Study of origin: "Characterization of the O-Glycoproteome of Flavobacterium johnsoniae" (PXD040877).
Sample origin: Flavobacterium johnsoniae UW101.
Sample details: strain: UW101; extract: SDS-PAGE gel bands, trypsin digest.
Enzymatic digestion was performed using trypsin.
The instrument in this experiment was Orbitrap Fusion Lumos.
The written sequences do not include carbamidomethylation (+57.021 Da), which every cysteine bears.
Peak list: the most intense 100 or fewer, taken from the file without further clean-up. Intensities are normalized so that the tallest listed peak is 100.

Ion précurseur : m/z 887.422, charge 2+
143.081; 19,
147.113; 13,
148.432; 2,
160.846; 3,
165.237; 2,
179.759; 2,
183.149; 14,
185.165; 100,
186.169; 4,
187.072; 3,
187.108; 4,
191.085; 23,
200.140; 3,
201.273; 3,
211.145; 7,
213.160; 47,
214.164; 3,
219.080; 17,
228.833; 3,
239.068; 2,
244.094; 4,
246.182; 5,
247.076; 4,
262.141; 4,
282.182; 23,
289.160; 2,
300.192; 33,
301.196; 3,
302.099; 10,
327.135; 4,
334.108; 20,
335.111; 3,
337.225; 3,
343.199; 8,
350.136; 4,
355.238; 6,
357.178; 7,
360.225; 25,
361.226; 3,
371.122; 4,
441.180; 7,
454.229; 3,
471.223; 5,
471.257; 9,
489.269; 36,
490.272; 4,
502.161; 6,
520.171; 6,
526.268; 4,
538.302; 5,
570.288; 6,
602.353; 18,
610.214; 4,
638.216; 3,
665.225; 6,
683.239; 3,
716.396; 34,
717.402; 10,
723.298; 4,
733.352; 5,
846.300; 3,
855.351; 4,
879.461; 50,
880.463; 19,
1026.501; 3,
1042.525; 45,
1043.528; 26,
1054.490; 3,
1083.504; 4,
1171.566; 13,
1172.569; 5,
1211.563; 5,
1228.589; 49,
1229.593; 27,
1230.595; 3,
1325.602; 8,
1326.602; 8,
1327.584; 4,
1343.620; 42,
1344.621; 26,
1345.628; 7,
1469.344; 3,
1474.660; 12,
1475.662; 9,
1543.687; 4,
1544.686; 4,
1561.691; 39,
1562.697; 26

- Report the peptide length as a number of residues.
  It has 15 residues.

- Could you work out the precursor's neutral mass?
  Neutral mass = 2 × (m/z − 1.00728) = 1772.829 Da.

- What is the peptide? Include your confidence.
  - LVSMN(deam)GEYYNIENVK - 99%

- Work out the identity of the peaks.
  y1 at 147.113, a2 at 185.165, a2 isotope at 186.169, int(GE) at 187.072, int(VS) at 187.108, int(SM-CO) at 191.085, b2 at 213.160, b2 isotope at 214.164, int(SM) at 219.080, int(EN) at 244.094, y2 at 246.182, int(MN(deam)) at 247.076, b3-H2O at 282.182, b3 at 300.192, b3 isotope at 301.196, int(N(deam)GE) at 302.099, int(YY) at 327.135, int(SMN(deam)) at 334.108, int(SMN(deam)) isotope at 335.111, y3-NH3 at 343.199, int(GEY) at 350.136, int(NIE) at 357.178, y3 at 360.225, y3 isotope at 361.226, int(YYN) at 441.180, int(NIEN) at 471.223, y4-H2O at 471.257, y4 at 489.269, y4 isotope at 490.272, y5 at 602.353, y6 at 716.396, y6 isotope at 717.402, y7 at 879.461, y7 isotope at 880.463, y8 at 1042.525, y8 isotope at 1043.528, y9 at 1171.566, y9 isotope at 1172.569, y10-NH3 at 1211.563, y10 at 1228.589, y10 isotope at 1229.593, y10 2nd isotope at 1230.595, y11-H2O at 1325.602, y11-NH3 at 1326.602, y11 at 1343.620, y11 isotope at 1344.621, y11 2nd isotope at 1345.628, y12 at 1474.660, y12 isotope at 1475.662, y13-H2O at 1543.687, y13-H2O isotope at 1544.686, y13 at 1561.691, y13 isotope at 1562.697

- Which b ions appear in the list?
  b2 and b3.

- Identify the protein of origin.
  Peptidase family M4, thermolysin (Fjoh_0886, A5FLJ5), residues 112 to 126.

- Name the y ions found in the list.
  y1, y2, y3, y4, y5, y6, y7, y8, y9, y10, y11, y12 and y13.

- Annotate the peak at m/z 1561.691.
  m/z 1561.691, ion y13, the last 13 residues (SMNGEYYNIENVK), charge 1+.